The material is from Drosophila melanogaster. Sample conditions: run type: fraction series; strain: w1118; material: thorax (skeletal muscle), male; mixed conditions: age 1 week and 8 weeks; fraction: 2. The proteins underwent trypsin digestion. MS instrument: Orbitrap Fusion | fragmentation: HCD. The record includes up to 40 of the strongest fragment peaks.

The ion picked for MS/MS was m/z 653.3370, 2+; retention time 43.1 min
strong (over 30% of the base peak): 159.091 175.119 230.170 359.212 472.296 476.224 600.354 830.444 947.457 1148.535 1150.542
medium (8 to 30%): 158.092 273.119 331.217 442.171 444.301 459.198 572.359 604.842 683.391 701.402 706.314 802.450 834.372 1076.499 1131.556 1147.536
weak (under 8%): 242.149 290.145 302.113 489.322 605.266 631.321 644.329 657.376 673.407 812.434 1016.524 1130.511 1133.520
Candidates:
  [+229.1629]-ELQTEWDR, very strong
Precursor error: +2.4 ppm
Matched intensity: 75%
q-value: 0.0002
Protein: Muscle-specific protein 300 kDa (Msp300, M9MRD1)
Measured neutral mass: 1304.659 Da
Order not shown by the fragments: none
What each peak is:
| m/z | ion |
|---|---|
| 175.119 | y1 +R |
| 290.145 | y2 +D |
| 476.224 | y3 +W |
| 605.266 | y4 +E |
| 706.314 | y5 +T |
| 834.372 | y6 +Q |
| 947.457 | y7 +L |
| 359.212 | b1 +[+229.1629]-E |
| 472.296 | b2 +L |
| 600.354 | b3 +Q |
| 701.402 | b4 +T |
| 830.444 | b5 +E |
| 1016.524 | b6 +W |
| 1131.556 | b7 +D |
| 158.092 | y1-NH3 |
| 273.119 | y2-NH3 |
| 459.198 | y3-NH3 |
| 683.391 | b4-H2O |
| 812.434 | b5-H2O |
| 331.217 | a1 |
| 444.301 | a2 |
| 572.359 | a3 |
| 673.407 | a4 |
| 802.450 | a5 |
| 644.329 | parent-H2O(2+) |
| 242.149 | internal-LQ |
| 302.113 | internal-WD |
| 159.091 | W immonium |
| 230.170 | intact tag |